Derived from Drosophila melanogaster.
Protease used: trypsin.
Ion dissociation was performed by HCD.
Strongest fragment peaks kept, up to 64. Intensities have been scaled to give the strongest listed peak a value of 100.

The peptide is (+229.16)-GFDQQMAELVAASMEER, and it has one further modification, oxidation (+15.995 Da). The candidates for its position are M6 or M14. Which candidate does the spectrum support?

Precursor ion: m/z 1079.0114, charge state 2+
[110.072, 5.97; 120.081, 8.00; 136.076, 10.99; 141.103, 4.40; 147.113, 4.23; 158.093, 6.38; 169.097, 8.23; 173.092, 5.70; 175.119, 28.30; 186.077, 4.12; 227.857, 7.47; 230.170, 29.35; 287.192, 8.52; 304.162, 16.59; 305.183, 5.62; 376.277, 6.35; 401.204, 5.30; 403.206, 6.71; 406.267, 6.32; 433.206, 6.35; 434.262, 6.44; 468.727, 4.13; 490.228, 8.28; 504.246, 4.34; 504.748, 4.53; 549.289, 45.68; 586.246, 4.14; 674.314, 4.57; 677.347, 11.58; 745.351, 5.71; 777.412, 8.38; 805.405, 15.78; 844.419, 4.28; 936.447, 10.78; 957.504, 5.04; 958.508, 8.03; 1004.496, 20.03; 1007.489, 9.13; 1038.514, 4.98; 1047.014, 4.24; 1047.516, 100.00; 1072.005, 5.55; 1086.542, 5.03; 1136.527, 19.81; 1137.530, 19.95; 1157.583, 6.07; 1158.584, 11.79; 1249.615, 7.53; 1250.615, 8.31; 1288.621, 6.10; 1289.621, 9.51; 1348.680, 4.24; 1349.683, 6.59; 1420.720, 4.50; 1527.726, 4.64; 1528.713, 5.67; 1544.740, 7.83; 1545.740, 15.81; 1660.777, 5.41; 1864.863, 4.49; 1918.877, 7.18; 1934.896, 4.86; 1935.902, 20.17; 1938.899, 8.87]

The site is M14, and the peptide is written (+229.16)-GFDQQMAELVAASM(+15.99)EER. Ion evidence (b6+ at 936.447, b7+ at 1007.489 and b8+ at 1136.527) fits M14, not M6.

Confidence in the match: very high, 99%
Annotated peaks:
ion	m/z
imm F	120.081
y1-NH3+	158.093
y1+	175.119
cleaved tag	230.170
b1+	287.192
y2+	304.162
a2+	406.267
y3+	433.206
b2+	434.262
b3+	549.289
y6-CH4SO+	674.314
b4+	677.347
y7-CH4SO+	745.351
a5+	777.412
b5+	805.405
y8-CH4SO+	844.419
b6+	936.447
y9-CH4SO+	957.504
b7+	1007.489
parent-CH4SO++	1047.014
y10-CH4SO+	1086.542
b8+	1136.527
b8+ 13C	1137.530
y11-CH4SO+	1157.583
b9+	1249.615
b9+ 13C	1250.615
y12-CH4SO+	1288.621
y12-CH4SO+ 13C	1289.621
b10+	1348.680
b10+ 13C	1349.683
y14-CH4SO+	1544.740